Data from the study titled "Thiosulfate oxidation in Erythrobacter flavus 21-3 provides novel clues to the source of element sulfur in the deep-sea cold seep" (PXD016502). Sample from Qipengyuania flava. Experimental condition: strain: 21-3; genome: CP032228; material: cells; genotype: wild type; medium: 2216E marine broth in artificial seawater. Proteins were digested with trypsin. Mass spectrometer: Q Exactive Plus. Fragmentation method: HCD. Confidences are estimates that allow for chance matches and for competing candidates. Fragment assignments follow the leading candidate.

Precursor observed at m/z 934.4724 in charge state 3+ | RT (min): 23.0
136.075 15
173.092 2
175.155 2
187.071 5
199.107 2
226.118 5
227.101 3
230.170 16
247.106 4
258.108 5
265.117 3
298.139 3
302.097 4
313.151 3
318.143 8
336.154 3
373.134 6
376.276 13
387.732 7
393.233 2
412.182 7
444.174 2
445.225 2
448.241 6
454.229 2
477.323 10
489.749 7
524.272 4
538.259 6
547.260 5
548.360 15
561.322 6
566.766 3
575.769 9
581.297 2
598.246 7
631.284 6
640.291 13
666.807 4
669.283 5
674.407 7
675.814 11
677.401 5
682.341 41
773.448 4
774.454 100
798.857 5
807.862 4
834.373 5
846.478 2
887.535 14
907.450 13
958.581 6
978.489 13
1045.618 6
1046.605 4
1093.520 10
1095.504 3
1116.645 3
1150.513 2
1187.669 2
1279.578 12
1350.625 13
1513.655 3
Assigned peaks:
mz,ion
376.28,y1 +K[TMT6plex]
477.32,y2 +T
548.36,y3 +A
677.40,y4 +E
774.45,y5 +P
387.73,y5^2+
887.54,y6 +I
958.58,y7 +A
1045.62,y8 +S
1116.65,y9 +A
1187.67,y10 +A
393.23,b1 +[TMT6plex]-Y
524.27,b2 +M
581.30,b3 +G
682.34,b4 +T
907.45,b6 +PQ
978.49,b7 +A
1093.52,b8 +D
1279.58,b10 +GE
1350.63,b11 +A
173.09,internal TA
187.07,internal AD
199.11,internal TP
226.12,internal PQ
227.10,internal PE
247.11,internal YT-H2O
258.11,internal GEA
265.12,internal YT
298.14,internal PEA
302.10,internal DGE
318.14,internal AYT-H2O
336.15,internal AYT
373.13,internal ADGE
412.18,internal PQAD
598.25,internal PQADGE
136.08,imm(Y)
230.17,tag ion
Proposed sequence: [TMT6plex]-YMGTPQADGEAYTAASAIPEATK[TMT6plex] [0.99]
Elemental formula: C117[13C]8H195N27[15N]2O41S | Calculated mass: 2800.3995 Da | Mass error: -1.5 ppm | Cleavages seen: 19 of 22 | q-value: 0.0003 | Measured neutral mass: 2800.395 Da